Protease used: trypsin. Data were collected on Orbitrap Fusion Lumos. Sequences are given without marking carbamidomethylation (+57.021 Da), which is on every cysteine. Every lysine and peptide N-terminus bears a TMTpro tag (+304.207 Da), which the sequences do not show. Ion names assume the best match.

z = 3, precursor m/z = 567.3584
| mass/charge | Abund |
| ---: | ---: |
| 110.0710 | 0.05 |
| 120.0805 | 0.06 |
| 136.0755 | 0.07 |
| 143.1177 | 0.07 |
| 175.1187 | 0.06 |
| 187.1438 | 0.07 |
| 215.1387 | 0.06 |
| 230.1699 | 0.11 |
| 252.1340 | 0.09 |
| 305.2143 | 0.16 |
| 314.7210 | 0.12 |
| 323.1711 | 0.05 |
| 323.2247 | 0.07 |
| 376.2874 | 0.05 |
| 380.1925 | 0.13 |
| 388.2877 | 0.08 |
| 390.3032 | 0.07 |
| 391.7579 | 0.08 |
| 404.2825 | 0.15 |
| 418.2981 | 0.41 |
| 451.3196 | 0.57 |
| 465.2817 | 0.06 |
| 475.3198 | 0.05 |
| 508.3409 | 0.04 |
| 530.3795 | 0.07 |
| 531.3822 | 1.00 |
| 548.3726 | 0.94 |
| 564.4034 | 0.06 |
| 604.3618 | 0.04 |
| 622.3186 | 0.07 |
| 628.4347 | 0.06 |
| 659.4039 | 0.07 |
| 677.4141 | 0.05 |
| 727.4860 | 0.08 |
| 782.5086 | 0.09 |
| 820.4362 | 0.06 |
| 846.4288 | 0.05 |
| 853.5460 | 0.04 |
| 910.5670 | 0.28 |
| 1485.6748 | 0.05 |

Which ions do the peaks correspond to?
451.3196 y1 +K | 548.3726 y2 +P | 677.4141 y3 +E | 418.2981 b1 +L | 531.3822 b2 +L | 628.4347 b3 +P | 782.5086 b5 +PG | 853.5460 b6 +A | 910.5670 b7 +G | 659.4039 y3-18 | 390.3032 a1 | 252.1340 int PPG | 323.1711 int PPGA | 380.1925 int PPGAG | 305.2143 tag ion

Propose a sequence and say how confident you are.
LLPPGAGLEPK
How sure: confident, 99%
Could also be: none in contention

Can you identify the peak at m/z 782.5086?
m/z 782.5086, ion b5, the first 5 residues (LLPPG), charge 1+.

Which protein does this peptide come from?
Anion exchange protein 2 (Slc4a2, P13808), residues 639 to 649.

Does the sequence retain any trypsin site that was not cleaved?
The peptide contains none.

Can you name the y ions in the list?
y1, y2 and y3.